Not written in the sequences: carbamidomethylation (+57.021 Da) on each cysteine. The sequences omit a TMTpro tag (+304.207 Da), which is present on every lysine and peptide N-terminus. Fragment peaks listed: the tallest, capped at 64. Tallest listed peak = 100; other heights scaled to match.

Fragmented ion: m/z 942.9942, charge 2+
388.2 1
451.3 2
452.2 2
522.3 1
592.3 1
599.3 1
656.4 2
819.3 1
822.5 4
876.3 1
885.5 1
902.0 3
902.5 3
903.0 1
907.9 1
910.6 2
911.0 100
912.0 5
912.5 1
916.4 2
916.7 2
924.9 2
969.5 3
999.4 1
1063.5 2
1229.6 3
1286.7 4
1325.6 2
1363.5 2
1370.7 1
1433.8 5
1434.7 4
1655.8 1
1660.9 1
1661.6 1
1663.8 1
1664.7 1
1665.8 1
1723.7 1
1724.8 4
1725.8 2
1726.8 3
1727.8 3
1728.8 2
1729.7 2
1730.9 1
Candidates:
1) M[+15.9949]FGPYFGNEAK, 99%
Modifications: oxidation on M1 | Molecular formula: C75[13C]14H131N15[15N]4O23S | Calculated mass: 1883.9737 Da | Stretches of unproven order: P4-Y5, G7-E9
Ions assigned: 451.3 [y1] | 522.3 [y2] | 822.5 [y5] | 916.4 [b5] | 969.5 [y6] | 1063.5 [b6] | 1229.6 [y8] | 1286.7 [y9] | 1433.8 [y10]

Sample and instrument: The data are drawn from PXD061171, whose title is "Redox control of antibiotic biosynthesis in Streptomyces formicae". The biological material was derived from Streptomyces formicae. The sample: material: whole-cell biomass; medium: SFM agar; time: 5 days growth. Proteins were cut into peptides with trypsin. MS instrument: Orbitrap Eclipse | fragmentation: CID. Fragments were measured at unit resolution, so match them within 0.5 m/z.